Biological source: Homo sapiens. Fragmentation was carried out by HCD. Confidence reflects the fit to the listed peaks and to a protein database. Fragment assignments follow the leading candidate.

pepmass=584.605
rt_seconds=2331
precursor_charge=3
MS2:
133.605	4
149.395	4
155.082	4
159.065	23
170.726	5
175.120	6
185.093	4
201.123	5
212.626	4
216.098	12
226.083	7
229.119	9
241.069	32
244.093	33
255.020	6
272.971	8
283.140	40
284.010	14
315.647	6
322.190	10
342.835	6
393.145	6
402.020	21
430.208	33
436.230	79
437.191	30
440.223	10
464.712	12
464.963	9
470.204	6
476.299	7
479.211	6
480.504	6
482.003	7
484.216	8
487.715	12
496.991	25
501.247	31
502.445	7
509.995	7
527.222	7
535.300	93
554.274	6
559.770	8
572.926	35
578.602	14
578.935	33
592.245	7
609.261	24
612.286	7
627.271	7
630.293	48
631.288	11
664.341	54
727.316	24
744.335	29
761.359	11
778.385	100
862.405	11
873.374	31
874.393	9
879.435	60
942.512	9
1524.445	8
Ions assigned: 778.385 y6; 535.300 y4; 436.230 y3; 879.435 y7; 664.341 y5; 630.293 b6; 283.140 b3; 430.208 b4; 244.093 EN internal; 578.935 p-NH3^3; 873.374 b8; 501.247 b5; 744.335 b7; 727.316 b7-NH3; 578.602 p-H2O^3; 216.098 TN internal; 862.405 y7-NH3; 761.359 y6-NH3; 440.223 y7^2; 322.190 y2; 229.119 EV internal; 484.216 b5-NH3; 226.083 EN-H2O internal; 612.286 b6-H2O; 175.120 y1; 201.123 EV-CO internal; 155.082 b2
Plausible peptides:
1) PGQFAENETNEVNFR (prob. 99%)
Modified residues: none; Chemical formula: C75H110N22O27; Intensity explained: 66%; Protein match: Elongin-C (ELOC, Q15369); Position in protein: 49-63; Species: Homo sapiens; Order not fixed by the main ion series: P1-G2